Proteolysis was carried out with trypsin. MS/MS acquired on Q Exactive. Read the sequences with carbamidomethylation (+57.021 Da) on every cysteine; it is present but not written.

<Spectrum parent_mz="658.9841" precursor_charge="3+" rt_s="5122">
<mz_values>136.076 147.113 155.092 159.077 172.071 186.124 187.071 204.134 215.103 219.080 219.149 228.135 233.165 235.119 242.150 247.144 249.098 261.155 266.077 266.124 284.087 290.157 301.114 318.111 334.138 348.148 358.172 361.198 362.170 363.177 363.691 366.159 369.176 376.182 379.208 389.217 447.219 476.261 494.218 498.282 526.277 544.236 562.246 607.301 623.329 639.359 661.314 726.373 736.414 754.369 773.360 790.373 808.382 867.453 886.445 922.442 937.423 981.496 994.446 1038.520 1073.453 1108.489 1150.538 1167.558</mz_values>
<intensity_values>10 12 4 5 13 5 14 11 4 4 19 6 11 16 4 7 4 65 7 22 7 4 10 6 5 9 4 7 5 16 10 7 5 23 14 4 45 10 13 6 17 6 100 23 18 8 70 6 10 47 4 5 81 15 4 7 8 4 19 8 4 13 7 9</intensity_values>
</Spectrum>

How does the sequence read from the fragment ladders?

The precursor ion (m/z 658.9841, charge 3+) has a neutral mass of 1973.930 Da.

Take water plus a proton (19.018) as the start and read the y series from the C-terminus:
y1 147.113: +128.095 = K
y2 204.134: +57.021 = G
y3 261.155: +57.021 = G
y4 376.182: +115.027 = D
y5 447.219: +71.037 = A
y6 562.246: +115.027 = D
y7 661.314: +99.068 = V
y8 808.382: +147.068 = F
y9 937.423: +129.041 = E
y10 994.446: +57.023 = G
y11 1108.489: +114.043 = N
Step from the last y ion to MH+: 866.45 = a gap, left open

We read the b series from the N-terminus, starting from a proton (1.007):
b? 366.159: +365.152 = a gap, left open
b? 494.218: +128.059 = Q
b? 607.301: +113.083 = L/I
b? 754.369: +147.068 = F
b? 867.453: +113.084 = L/I
b? 981.496: +114.043 = N
b? 1038.520: +57.024 = G
b? 1167.558: +129.038 = E

From these steps alone: {365.152}QLFLNGEFVDADGGK. Mass does not tell L from I, so L stands for either.

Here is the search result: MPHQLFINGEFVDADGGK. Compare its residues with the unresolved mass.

MPH weighs 365.152, for the gap of 365.152.
Calculated mass 1973.931 Da; observed 1973.930 Da.

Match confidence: confident
Peak labels: 147.113 y1, 159.077 internal GE-28, 172.071 internal NG, 186.124 y2-18, 187.071 internal GE, 204.134 y2, 215.103 internal VD, 219.149 internal FV-28, 228.135 internal IN, 235.119 internal PH, 242.150 internal QL, 247.144 internal FV, 261.155 y3, 266.124 internal HQ, 301.114 internal NGE, 334.138 internal GEF, 348.148 b3-18, 358.172 y4-18, 362.170 internal FVD, 363.177 internal PHQ, 366.159 b3, 369.176 b6-17^2, 376.182 y4, 379.208 internal HQL, 389.217 internal QLF, 447.219 y5, 476.261 internal PHQL, 494.218 b4, 526.277 internal HQLF, 544.236 y6-18, 562.246 y6, 607.301 b5, 623.329 internal PHQLF, 661.314 y7, 726.373 a6, 736.414 internal PHQLFI, 754.369 b6, 790.373 y8-18, 808.382 y8, 867.453 b7, 937.423 y9, 981.496 b8, 994.446 y10, 1038.520 b9, 1108.489 y11, 1150.538 b10-17, 1167.558 b10